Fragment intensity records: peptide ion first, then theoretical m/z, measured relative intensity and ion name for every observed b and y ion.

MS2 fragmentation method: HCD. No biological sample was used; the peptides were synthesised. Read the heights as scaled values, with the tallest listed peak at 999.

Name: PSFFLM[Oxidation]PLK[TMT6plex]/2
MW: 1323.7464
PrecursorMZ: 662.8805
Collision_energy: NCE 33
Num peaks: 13
185.092 70 b2
332.160 150 b3
367.228 40 y4^2
376.276 190 y1
479.229 140 b4
489.360 50 y2
570.838 10 y7^2
586.413 999 y3
592.313 90 b5
733.448 210 y4
739.348 50 b6
846.532 110 y5
993.600 50 y6

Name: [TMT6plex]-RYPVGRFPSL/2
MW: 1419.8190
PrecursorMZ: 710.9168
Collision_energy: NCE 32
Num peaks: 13
316.187 310 y3
386.271 959 b1
463.255 260 y4
479.793 999 b6^2
549.335 260 b2
553.327 490 b7^2
601.853 50 b8^2
645.369 360 b9^2
676.378 90 y6
802.477 80 b5
872.499 569 y8
958.578 80 b6
1035.562 789 y9

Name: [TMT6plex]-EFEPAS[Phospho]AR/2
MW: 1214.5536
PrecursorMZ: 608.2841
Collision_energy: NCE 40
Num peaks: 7
175.119 639 y1
246.156 210 y2
359.213 370 b1
506.281 250 b2
635.324 999 b3
732.377 60 b4
803.414 80 b5

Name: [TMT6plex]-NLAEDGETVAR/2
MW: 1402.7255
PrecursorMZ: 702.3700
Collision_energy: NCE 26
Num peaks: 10
175.119 400 y1
246.156 50 y2
344.213 350 b1
345.224 40 y3
446.272 280 y4
457.297 250 b2
528.334 170 b3
530.767 20 y10^2
632.336 999 y6
657.377 210 b4

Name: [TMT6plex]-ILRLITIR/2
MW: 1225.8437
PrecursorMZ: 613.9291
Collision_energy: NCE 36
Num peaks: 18
175.119 999 y1
288.203 70 y2
343.254 130 b1
386.264 30 y6^2
389.251 40 y3
419.807 30 b5^2
442.806 30 y7^2
456.338 90 b2
470.331 70 b6^2
502.335 50 y4
526.873 150 b7^2
612.439 70 b3
615.419 130 y5
771.520 20 y6
838.608 30 b5
884.604 50 y7
939.655 140 b6
1052.739 400 b7

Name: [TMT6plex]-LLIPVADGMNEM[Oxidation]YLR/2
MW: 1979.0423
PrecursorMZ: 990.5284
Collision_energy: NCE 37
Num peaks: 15
175.119 110 y1
288.203 20 y2
343.254 609 b1
451.266 40 y3
456.338 999 b2
569.422 509 b3
598.302 10 y4
666.475 10 b4
765.544 40 b5
836.581 20 b6
951.608 40 b7
1008.629 20 b8
1029.449 30 y8
1139.670 10 b9
1411.634 40 y12

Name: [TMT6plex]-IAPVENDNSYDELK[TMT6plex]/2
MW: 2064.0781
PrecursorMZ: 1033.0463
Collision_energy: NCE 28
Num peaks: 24
343.254 559 b1
376.276 320 y1
414.291 999 b2
489.360 180 y2
511.344 30 b3
610.413 110 b4
618.402 450 y3
733.429 110 y4
739.455 180 b5
826.404 190 y12^2
853.498 50 b6
861.923 230 y13^2
896.493 40 y5
968.525 270 b7
983.525 80 y6
1082.568 60 b8
1097.568 320 y7
1212.595 100 y8
1326.637 140 y9
1447.690 250 b11
1455.680 80 y10
1576.733 70 b12
1651.801 350 y12
1722.838 150 y13